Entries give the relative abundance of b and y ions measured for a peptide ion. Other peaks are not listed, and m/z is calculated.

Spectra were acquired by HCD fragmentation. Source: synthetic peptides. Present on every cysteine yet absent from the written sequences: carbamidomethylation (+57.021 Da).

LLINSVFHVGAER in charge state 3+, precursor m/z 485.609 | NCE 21
[
175.119/1 (y1)
227.175/22 (b2)
266.148/1 (y5++)
304.162/1 (y2)
334.677/1 (y6++)
340.259/2 (b3)
375.199/1 (y3)
408.212/2 (y7++)
432.220/3 (y4)
454.302/1 (b4)
457.746/2 (y8++)
462.769/1 (b8++)
501.262/6 (y9++)
512.303/1 (b9++)
531.289/2 (y5)
541.334/1 (b5)
558.283/27 (y10++)
614.825/100 (y11++)
640.403/1 (b6)
640.854/1 (b12++)
668.347/2 (y6)
671.367/14 (y12++)
815.416/2 (y7)
914.484/1 (y8)
1001.516/1 (y9)
1115.559/1 (y10)
]

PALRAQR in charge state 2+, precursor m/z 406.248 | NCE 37
[
169.097/84 (b2)
175.119/100 (y1)
357.722/11 (y6++)
374.215/42 (y3)
438.282/13 (b4)
509.319/7 (b5)
637.378/28 (b6)
714.437/6 (y6)
]

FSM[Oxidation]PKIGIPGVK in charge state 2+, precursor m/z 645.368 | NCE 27
[
147.113/31 (y1)
235.108/8 (b2)
246.181/6 (y2)
303.203/4 (y3)
382.143/14 (b3)
400.255/100 (y4)
406.274/2 (y8++)
454.800/21 (y9++)
513.340/2 (y5)
522.781/4 (b10++)
528.318/34 (y10++)
570.361/27 (y6)
571.834/25 (y11++)
607.291/2 (b5)
683.445/18 (y7)
720.375/10 (b6)
777.396/3 (b7)
811.540/5 (y8)
890.480/32 (b8)
908.593/90 (y9)
1044.555/12 (b10)
1055.628/2 (y10)
1143.623/13 (b11)
]

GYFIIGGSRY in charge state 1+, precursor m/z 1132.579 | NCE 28
[
368.160/100 (b3)
481.245/96 (b4)
539.257/14 (y5)
594.329/24 (b5)
651.350/10 (b6)
652.341/8 (y6)
708.372/13 (b7)
912.494/9 (y8)
951.505/81 (b9)
]

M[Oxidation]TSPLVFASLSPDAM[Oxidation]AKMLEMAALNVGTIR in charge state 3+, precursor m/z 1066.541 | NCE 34
[
175.119/59 (y1)
249.090/100 (b2)
336.122/26 (b3)
446.272/12 (y4)
545.341/12 (y5)
645.328/14 (b6)
659.383/28 (y6)
772.468/17 (y7)
843.505/28 (y8)
914.542/41 (y9)
1024.521/38 (y19++)
1045.582/20 (y10)
1068.036/26 (y20++)
1174.625/42 (y11)
1203.613/21 (y23++)
1277.147/25 (y24++)
1287.709/28 (y12)
1418.749/34 (y13)
1546.844/18 (y14)
]

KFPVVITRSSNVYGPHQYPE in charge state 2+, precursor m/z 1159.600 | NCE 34
[
245.113/65 (y2)
276.171/15 (b2)
408.177/12 (y3)
664.888/11 (b12++)
673.294/12 (y5)
770.347/12 (y6)
774.930/14 (b14++)
823.457/10 (b15++)
827.368/15 (y7)
891.986/79 (b16++)
941.593/10 (b8)
956.015/100 (b17++)
990.432/9 (y8)
1022.018/20 (y18++)
1037.547/49 (b18++)
1095.553/8 (y19++)
1229.700/11 (b11)
1328.769/13 (b12)
1491.832/15 (b13)
1548.853/7 (b14)
]

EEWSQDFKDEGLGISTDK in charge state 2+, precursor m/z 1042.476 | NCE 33
[
147.113/34 (y1)
259.092/39 (b2)
262.140/47 (y2)
363.187/40 (y3)
445.172/20 (b3)
450.219/100 (y4)
532.204/12 (b4)
563.304/17 (y5)
620.325/58 (y6)
655.335/7 (y12++)
712.849/5 (y13++)
733.409/12 (y7)
775.289/8 (b6)
776.878/6 (y14++)
790.430/39 (y8)
820.394/21 (y15++)
913.434/22 (y16++)
919.473/29 (y9)
922.358/3 (b7)
977.955/7 (y17++)
1034.500/48 (y10)
1050.453/3 (b8)
1162.595/27 (y11)
1165.480/9 (b9)
1294.522/4 (b10)
1309.663/24 (y12)
1424.690/27 (y13)
1464.628/3 (b12)
1521.649/3 (b13)
1552.749/6 (y14)
1639.781/13 (y15)
]

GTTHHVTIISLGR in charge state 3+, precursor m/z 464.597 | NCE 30
[
159.076/2 (b2)
175.119/14 (y1)
232.140/9 (y2)
273.174/2 (y5++)
317.159/7 (b6++)
345.224/13 (y3)
367.683/22 (b7++)
397.183/1 (b4)
424.225/9 (b8++)
432.257/100 (y4)
498.303/4 (y9++)
534.242/16 (b5)
545.341/72 (y5)
566.833/5 (y10++)
617.357/5 (y11++)
633.310/10 (b6)
658.425/27 (y6)
734.358/17 (b7)
759.472/18 (y7)
847.442/10 (b8)
858.541/6 (y8)
995.600/2 (y9)
]

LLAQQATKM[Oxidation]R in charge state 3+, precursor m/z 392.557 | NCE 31
[
175.119/37 (y1)
227.175/22 (b2)
375.700/14 (y6++)
475.248/100 (y8++)
531.790/36 (y9++)
551.297/15 (y4)
622.334/27 (y5)
750.393/40 (y6)
]